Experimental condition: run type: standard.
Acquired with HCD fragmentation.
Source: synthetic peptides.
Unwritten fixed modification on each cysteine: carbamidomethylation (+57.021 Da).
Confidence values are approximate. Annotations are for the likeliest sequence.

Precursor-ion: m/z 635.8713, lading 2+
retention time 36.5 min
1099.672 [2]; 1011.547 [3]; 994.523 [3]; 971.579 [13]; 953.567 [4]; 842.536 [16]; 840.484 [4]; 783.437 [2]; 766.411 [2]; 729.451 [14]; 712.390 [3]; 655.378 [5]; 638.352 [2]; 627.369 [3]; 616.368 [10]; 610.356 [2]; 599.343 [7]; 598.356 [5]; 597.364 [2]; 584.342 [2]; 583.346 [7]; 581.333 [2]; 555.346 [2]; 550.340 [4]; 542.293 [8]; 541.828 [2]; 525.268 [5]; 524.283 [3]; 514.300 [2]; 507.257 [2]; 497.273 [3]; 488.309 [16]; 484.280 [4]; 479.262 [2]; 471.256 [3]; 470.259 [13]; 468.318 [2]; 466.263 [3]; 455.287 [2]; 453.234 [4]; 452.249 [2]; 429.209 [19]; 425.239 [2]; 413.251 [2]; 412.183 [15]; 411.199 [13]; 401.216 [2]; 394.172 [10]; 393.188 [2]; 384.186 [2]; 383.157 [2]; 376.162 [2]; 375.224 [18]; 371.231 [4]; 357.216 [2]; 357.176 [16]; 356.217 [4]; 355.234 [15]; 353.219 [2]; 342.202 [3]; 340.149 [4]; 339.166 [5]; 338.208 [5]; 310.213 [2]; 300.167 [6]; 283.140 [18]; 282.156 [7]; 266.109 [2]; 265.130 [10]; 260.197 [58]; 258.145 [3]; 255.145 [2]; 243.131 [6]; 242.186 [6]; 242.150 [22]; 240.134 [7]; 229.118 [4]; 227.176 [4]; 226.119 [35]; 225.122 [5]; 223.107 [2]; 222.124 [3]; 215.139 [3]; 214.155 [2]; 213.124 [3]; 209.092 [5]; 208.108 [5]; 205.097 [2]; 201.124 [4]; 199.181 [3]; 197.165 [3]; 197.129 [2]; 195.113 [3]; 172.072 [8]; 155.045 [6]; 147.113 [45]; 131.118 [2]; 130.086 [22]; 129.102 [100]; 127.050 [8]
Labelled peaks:
| m/z | ion |
|---|---|
| 129.10 | y1-H2O |
| 130.09 | y1-NH3 |
| 147.11 | y1 |
| 155.05 | b2-NH3 |
| 172.07 | b2 |
| 199.18 | internal-LL-CO |
| 201.12 | internal-LD-CO |
| 214.16 | internal-LQ-CO |
| 227.18 | internal-LL |
| 229.12 | internal-LD |
| 240.13 | internal-KE-H2O |
| 242.15 | internal-LQ |
| 242.19 | y2-H2O |
| 258.15 | internal-KE |
| 260.20 | y2 |
| 282.16 | b3-H2O |
| 283.14 | b3-NH3 |
| 300.17 | b3 |
| 338.21 | internal-ELL-H2O |
| 342.20 | internal-LDI |
| 353.22 | internal-KEL-H2O |
| 355.23 | internal-LLQ |
| 356.22 | internal-ELL |
| 357.18 | internal-QLD |
| 357.22 | y3-H2O |
| 371.23 | internal-KEL |
| 375.22 | y3 |
| 401.22 | a4 |
| 411.20 | b4-H2O |
| 412.18 | b4-NH3 |
| 429.21 | b4 |
| 468.32 | internal-LLQL |
| 470.26 | internal-LQLD |
| 484.28 | internal-ELLQ |
| 488.31 | y4 |
| 497.27 | b9-H2O++ |
| 514.30 | a5 |
| 524.28 | b5-H2O |
| 525.27 | b5-NH3 |
| 541.83 | y9-NH3++ |
| 542.29 | b5 |
| 550.34 | y9++ |
| 598.36 | y5-H2O |
| 599.34 | y5-NH3 |
| 616.37 | y5 |
| 638.35 | b6-NH3 |
| 655.38 | b6 |
| 729.45 | y6 |
| 766.41 | b7-NH3 |
| 783.44 | b7 |
| 842.54 | y7 |
| 953.57 | y8-H2O |
| 971.58 | y8 |
| 994.52 | b9-NH3 |
| 1011.55 | b9 |
| 1099.67 | y9 |
Peptide: GNKELLQLDIK (prob. 0.99)
Elemental formula: C56H99N15O18; Calculated monoisotopic mass: 1269.7293 Da; Mass error: -0.9 ppm; Cleavages seen: 9 of 10